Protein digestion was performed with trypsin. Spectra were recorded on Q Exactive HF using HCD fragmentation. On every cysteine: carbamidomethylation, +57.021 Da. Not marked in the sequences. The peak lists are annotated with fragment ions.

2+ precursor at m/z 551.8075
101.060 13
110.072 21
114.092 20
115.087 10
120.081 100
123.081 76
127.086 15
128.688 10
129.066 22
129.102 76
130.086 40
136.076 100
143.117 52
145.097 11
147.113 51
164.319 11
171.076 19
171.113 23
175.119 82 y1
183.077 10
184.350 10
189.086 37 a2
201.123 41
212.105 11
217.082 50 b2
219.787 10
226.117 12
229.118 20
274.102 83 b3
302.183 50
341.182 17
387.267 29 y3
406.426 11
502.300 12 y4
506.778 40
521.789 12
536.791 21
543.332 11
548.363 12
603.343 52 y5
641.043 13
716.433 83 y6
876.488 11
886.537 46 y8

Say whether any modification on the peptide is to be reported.
No modification to report.

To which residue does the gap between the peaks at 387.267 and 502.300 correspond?
The observed gap, 115.033, agrees with the residue mass of aspartate (D), 115.027.

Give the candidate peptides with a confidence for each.
TDGLLTDLVR
Confidence: 0.99
Alternatives: none in contention

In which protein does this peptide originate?
Uncharacterized protein (PHATRDRAFT_50498, B7GEA4), residues 60 to 69.

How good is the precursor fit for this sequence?
Error -2.3 ppm vs. calculated m/z 551.8088.